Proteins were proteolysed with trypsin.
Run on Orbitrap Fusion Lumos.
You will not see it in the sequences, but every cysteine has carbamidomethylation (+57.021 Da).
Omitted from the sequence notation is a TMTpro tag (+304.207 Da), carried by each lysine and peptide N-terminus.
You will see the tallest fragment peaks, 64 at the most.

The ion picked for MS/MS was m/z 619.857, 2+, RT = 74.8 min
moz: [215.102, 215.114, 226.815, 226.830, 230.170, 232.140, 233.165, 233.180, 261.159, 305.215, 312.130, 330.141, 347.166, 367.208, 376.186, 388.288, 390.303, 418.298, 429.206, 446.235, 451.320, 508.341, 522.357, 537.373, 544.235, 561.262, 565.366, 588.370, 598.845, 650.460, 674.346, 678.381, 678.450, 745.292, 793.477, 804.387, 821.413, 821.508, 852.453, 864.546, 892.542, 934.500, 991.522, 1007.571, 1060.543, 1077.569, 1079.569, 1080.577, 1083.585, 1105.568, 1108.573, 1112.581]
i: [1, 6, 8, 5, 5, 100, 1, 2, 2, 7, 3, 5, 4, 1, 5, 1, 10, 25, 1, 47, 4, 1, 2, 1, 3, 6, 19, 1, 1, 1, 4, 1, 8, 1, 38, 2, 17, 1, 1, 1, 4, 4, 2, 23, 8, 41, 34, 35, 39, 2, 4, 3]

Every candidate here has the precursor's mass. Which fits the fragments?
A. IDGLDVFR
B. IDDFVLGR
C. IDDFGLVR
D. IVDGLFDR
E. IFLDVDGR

Answer: E, IFLDVDGR. Matched fragment ions of the b and y series: 2 for A, 4 for B, 3 for C, 2 for D and 12 for E.

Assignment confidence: very strong, 99%
Fragment annotation:
| m/z | ion |
|---|---|
| 215.102 | internal DV |
| 215.114 | y2-NH3 |
| 232.140 | y2 |
| 233.165 | internal FL-CO |
| 261.159 | internal FL |
| 305.215 | intact tag |
| 330.141 | y3-NH3 |
| 347.166 | y3 |
| 376.186 | internal FLD |
| 390.303 | a1 |
| 418.298 | b1 |
| 429.206 | y4-NH3 |
| 446.235 | y4 |
| 537.373 | a2 |
| 544.235 | y5-NH3 |
| 561.262 | y5 |
| 565.366 | b2 |
| 650.460 | a3 |
| 674.346 | y6 |
| 678.450 | b3 |
| 793.477 | b4 |
| 804.387 | y7-NH3 |
| 821.413 | y7 |
| 864.546 | a5 |
| 892.542 | b5 |
| 1007.571 | b6 |